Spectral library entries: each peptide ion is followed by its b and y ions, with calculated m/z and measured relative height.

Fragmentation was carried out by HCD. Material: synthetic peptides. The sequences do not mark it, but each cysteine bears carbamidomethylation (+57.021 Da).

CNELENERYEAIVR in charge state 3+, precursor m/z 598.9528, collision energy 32
1) 175.119 14 y(1)
2) 274.187 3 y(2)
3) 275.081 22 b(2)
4) 387.271 3 y(3)
5) 404.123 19 b(3)
6) 453.761 15 y(7) 2+
7) 458.309 14 y(4)
8) 517.208 2 b(4)
9) 518.283 8 y(8) 2+
10) 575.304 48 y(9) 2+
11) 639.826 100 y(10) 2+
12) 696.367 95 y(11) 2+
13) 750.414 8 y(6)
14) 760.889 100 y(12) 2+
15) 817.910 45 y(13) 2+

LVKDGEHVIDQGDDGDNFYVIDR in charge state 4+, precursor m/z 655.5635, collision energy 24
1) 175.119 9 y(1)
2) 213.160 4 b(2)
3) 251.653 4 y(4) 2+
4) 290.146 13 y(2)
5) 333.184 10 y(5) 2+
6) 390.206 2 b(7) 2+
7) 403.230 58 y(3)
8) 406.719 5 y(6) 2+
9) 439.740 6 b(8) 2+
10) 463.740 4 y(7) 2+
11) 496.282 4 b(9) 2+
12) 502.298 92 y(4)
13) 553.796 7 b(10) 2+
14) 565.260 2 b(16) 3+
15) 603.275 6 b(17) 3+
16) 617.825 9 b(11) 2+
17) 646.336 11 b(12) 2+
18) 652.297 28 b(18) 3+
19) 665.362 100 y(5)
20) 703.849 14 b(13) 2+
21) 761.363 13 b(14) 2+
22) 779.405 2 b(7)
23) 789.873 8 b(15) 2+
24) 812.430 15 y(6)
25) 847.387 35 b(16) 2+
26) 878.473 2 b(8)
27) 904.408 77 b(17) 2+
28) 926.473 5 y(7)
29) 977.943 39 b(18) 2+
30) 991.557 2 b(9)
31) 1059.474 6 b(19) 2+
32) 1106.584 5 b(10)

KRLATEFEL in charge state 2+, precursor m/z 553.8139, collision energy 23
1) 132.102 7 y(1)
2) 261.145 7 y(2)
3) 285.203 1 b(2)
4) 350.211 1 b(6) 2+
5) 408.213 5 y(3)
6) 423.745 11 b(7) 2+
7) 469.325 3 b(4)
8) 488.267 100 b(8) 2+
9) 570.372 3 b(5)
10) 699.415 16 b(6)
11) 846.483 25 b(7)
12) 975.526 16 b(8)
13) 978.525 2 y(8)

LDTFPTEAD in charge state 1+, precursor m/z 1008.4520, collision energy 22
1) 330.166 2 b(3)
2) 477.234 3 b(4)
3) 532.225 100 y(5)
4) 574.287 2 b(5)
5) 675.335 3 b(6)
6) 679.293 8 y(6)
7) 780.341 5 y(7)
8) 804.377 19 b(7)
9) 875.415 17 b(8)

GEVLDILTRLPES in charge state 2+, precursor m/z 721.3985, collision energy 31
1) 187.071 48 b(2)
2) 235.092 11 y(2)
3) 286.140 81 b(3)
4) 332.145 100 y(3)
5) 399.224 17 b(4)
6) 445.229 19 y(4)
7) 499.287 4 b(9) 2+
8) 514.251 27 b(5)
9) 601.330 30 y(5)
10) 627.335 17 b(6)
11) 702.378 78 y(6)
12) 740.419 7 b(7)
13) 815.462 98 y(7)
14) 928.546 52 y(8)
15) 997.568 49 b(9)
16) 1043.573 91 y(9)
17) 1110.652 70 b(10)
18) 1156.657 44 y(10)
19) 1255.726 5 y(11)

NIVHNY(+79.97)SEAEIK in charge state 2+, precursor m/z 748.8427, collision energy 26
1) 147.113 22 y(1)
2) 228.134 33 b(2)
3) 260.197 41 y(2)
4) 327.203 15 b(3)
5) 389.239 7 y(3)
6) 460.277 10 y(4)
7) 464.262 15 b(4)
8) 519.208 3 b(8) 2+
9) 554.727 5 b(9) 2+
10) 578.305 5 b(5)
11) 585.745 100 y(9) 2+
12) 619.248 7 b(10) 2+
13) 635.279 96 y(10) 2+
14) 676.351 5 y(6)
15) 691.821 15 y(11) 2+
16) 821.334 4 b(6)
17) 908.366 2 b(7)
18) 919.381 9 y(7)
19) 1033.424 34 y(8)
20) 1037.409 12 b(8)
21) 1108.446 14 b(9)
22) 1170.483 42 y(9)
23) 1237.489 54 b(10)
24) 1269.551 18 y(10)
25) 1350.573 18 b(11)

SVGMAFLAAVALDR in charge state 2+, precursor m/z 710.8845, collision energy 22
1) 175.119 5 y(1)
2) 187.108 21 b(2)
3) 244.129 22 b(3)
4) 290.146 11 y(2)
5) 375.170 20 b(4)
6) 403.230 20 y(3)
7) 446.207 31 b(5)
8) 474.267 48 y(4)
9) 573.336 36 y(5)
10) 589.324 3 y(11) 2+
11) 593.275 18 b(6)
12) 617.834 23 y(12) 2+
13) 644.373 65 y(6)
14) 667.368 2 y(13) 2+
15) 706.359 18 b(7)
16) 715.410 100 y(7)
17) 777.396 14 b(8)
18) 828.494 70 y(8)
19) 848.433 12 b(9)
20) 947.502 13 b(10)
21) 975.562 88 y(9)
22) 1018.539 6 b(11)
23) 1046.599 73 y(10)
24) 1131.623 4 b(12)
25) 1177.640 7 y(11)
26) 1234.661 48 y(12)

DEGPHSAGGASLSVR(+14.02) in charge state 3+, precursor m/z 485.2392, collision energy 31
1) 189.135 15 y(1)
2) 244.663 3 y(4) 2+
3) 245.077 11 b(2)
4) 288.203 10 y(2)
5) 302.098 1 b(3)
6) 375.235 100 y(3)
7) 404.665 2 b(9) 2+
8) 440.183 1 b(10) 2+
9) 483.699 2 b(11) 2+
10) 488.319 40 y(4)
11) 528.283 9 y(11) 2+
12) 536.210 4 b(5)
13) 575.351 51 y(5)
14) 576.810 2 y(12) 2+
15) 605.320 10 y(13) 2+
16) 623.242 5 b(6)
17) 646.388 4 y(6)
18) 694.279 6 b(7)
19) 703.410 4 y(7)
20) 751.301 6 b(8)
21) 760.431 10 y(8)
22) 808.322 31 b(9)
23) 831.468 5 y(9)
24) 879.359 20 b(10)
25) 918.500 10 y(10)
26) 966.391 11 b(11)
27) 1055.559 2 y(11)

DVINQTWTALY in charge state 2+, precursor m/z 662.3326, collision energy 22
1) 182.081 100 y(1)
2) 215.103 22 b(2)
3) 295.165 66 y(2)
4) 328.187 16 b(3)
5) 366.202 9 y(3)
6) 442.230 6 b(4)
7) 467.250 12 y(4)
8) 570.288 12 b(5)
9) 653.329 20 y(5)
10) 671.336 11 b(6)
11) 754.377 10 y(6)
12) 857.415 10 b(7)
13) 882.436 3 y(7)
14) 958.463 12 b(8)
15) 996.479 7 y(8)
16) 1029.500 60 b(9)
17) 1142.584 22 b(10)

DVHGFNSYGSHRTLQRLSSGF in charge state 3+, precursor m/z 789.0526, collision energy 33
1) 166.086 5 y(1)
2) 205.095 1 b(4) 2+
3) 215.103 2 b(2)
4) 223.108 5 y(2)
5) 310.140 1 y(3)
6) 352.162 43 b(3)
7) 409.183 13 b(4)
8) 556.251 3 b(5)
9) 651.357 4 y(11) 2+
10) 666.357 2 y(6)
11) 670.294 1 b(6)
12) 694.873 1 y(12) 2+
13) 723.384 6 y(13) 2+
14) 794.416 2 y(7)
15) 804.916 5 y(14) 2+
16) 848.432 10 y(15) 2+
17) 905.453 19 y(16) 2+
18) 907.500 2 y(8)
19) 978.987 23 y(17) 2+
20) 1007.498 100 y(18) 2+
21) 1076.028 10 y(19) 2+